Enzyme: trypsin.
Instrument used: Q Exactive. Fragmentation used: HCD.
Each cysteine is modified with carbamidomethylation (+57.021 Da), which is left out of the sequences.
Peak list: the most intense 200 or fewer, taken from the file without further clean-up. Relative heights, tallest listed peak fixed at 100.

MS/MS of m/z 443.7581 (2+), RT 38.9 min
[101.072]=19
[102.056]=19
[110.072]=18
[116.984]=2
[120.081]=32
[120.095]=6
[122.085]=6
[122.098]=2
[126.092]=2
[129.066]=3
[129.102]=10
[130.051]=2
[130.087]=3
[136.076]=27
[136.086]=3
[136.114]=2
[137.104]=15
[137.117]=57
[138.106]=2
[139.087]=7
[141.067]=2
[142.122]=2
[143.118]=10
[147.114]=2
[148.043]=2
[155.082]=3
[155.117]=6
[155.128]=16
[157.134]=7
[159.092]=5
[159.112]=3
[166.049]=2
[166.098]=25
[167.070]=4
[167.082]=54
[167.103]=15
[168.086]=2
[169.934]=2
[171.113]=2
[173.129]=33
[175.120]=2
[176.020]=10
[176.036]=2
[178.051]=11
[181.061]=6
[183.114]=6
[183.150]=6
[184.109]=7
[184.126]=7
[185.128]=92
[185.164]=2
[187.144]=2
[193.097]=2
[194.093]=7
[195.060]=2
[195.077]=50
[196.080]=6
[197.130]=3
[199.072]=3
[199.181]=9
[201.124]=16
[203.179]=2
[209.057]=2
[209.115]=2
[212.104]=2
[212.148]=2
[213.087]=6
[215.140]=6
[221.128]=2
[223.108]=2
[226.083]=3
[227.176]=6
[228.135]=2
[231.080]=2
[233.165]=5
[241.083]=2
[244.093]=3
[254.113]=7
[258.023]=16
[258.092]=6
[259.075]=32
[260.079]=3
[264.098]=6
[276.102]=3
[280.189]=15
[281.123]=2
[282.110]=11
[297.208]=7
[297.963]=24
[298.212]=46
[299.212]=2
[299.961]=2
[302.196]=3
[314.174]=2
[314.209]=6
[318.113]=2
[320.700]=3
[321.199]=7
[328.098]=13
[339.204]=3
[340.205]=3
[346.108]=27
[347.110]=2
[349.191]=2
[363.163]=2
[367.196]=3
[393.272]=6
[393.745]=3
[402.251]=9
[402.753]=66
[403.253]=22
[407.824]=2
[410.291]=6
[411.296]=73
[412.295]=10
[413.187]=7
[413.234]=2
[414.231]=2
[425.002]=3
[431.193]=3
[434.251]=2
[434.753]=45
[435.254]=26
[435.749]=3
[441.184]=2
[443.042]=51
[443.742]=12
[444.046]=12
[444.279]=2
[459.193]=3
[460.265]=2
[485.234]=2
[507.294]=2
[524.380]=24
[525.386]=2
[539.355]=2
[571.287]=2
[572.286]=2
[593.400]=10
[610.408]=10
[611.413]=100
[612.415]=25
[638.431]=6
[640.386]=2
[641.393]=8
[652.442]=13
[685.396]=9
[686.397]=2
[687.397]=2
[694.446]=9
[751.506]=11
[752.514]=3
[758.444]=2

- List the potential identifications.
  QM[Oxidation]SLLLR[Label:13C(6)15N(4)]
Est. probability: 0.99
Alternatives: none in contention

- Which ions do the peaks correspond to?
  a1 = 101.072; y1 = 185.128; b2-CH4SO = 212.104; b2-H2O = 258.092; b2-NH3 = 259.075; b2-NH3 iso1 = 260.079; b2 = 276.102; y5-H2O(2+) = 297.208; y2 = 298.212; y2 iso1 = 299.212; internal SLL = 314.209; b3-NH3 = 346.108; b3-NH3 iso1 = 347.110; y3 = 411.296; p-H2O(2+) = 434.753; p-H2O(2+) iso1 = 435.254; b4-NH3 = 459.193; y4 = 524.380; y4 iso1 = 525.386; b5-H2O = 571.287; y5-H2O = 593.400; y5 = 611.413; y5 iso1 = 612.415; y6-CH4SO = 694.446; y6 = 758.444

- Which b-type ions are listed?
  b2.

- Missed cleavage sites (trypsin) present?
  There are none.

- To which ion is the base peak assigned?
  The signal at m/z 611.413 corresponds to y5, namely the last 5 residues (SLLLR), charge 1+.